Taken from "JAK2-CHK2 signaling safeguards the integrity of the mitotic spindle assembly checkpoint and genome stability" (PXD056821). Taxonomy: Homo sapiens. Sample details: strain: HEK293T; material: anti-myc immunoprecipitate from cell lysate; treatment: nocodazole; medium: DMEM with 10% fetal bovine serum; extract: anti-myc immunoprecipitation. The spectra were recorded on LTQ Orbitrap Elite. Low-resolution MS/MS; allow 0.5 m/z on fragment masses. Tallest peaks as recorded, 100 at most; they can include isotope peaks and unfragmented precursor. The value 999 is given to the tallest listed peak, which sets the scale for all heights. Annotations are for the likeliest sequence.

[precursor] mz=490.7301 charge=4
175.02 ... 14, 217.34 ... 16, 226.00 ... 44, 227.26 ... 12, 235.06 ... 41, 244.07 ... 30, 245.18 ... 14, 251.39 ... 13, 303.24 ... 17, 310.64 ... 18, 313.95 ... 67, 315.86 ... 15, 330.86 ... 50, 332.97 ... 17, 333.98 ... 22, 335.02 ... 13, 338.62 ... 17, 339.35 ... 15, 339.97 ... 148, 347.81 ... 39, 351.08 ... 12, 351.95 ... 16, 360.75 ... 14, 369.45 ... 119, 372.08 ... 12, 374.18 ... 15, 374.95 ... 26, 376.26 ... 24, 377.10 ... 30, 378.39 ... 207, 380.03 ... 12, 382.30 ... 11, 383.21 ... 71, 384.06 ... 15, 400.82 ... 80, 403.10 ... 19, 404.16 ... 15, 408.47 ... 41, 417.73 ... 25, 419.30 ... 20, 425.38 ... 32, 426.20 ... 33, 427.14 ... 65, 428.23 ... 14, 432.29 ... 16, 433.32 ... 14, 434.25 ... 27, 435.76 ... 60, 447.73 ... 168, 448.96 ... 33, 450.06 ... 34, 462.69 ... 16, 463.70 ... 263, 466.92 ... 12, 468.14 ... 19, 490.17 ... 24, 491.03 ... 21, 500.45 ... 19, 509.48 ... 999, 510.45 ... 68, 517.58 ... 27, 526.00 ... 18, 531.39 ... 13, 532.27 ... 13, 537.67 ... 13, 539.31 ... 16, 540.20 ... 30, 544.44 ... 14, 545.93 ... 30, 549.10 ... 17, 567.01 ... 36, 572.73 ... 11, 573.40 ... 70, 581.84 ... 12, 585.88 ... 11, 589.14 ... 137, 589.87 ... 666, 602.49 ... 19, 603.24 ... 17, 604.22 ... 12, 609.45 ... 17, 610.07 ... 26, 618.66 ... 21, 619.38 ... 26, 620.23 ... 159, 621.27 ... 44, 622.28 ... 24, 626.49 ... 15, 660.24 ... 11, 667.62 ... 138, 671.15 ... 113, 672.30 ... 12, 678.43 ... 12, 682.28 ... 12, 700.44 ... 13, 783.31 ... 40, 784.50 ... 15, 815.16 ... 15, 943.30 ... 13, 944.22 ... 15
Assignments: 509.48 -> y8(2+); 378.39 -> y6(2+); 447.73 -> y10(3+); 620.23 -> b5; 339.97 -> y8(3+); 667.62 -> b10(2+); 589.14 -> y9(2+); 671.15 -> y10(2+); 435.76 -> y7(2+); 621.27 -> b5 M+1; 783.31 -> b6; 244.07 -> b2; 545.93 -> b8(2+); 784.50 -> b6 M+1
Candidate: DKSC[+57.0215]EYC[+57.0215]FDEPLLKR
Probability correct: 0.99
Formula: C84H130N22O28S2
Explained intensity: 43%
Cleavages seen: 7 of 14
Measured neutral mass: 1958.891 Da
Order taken from the database: D1-K2, S3-E5, P11-R15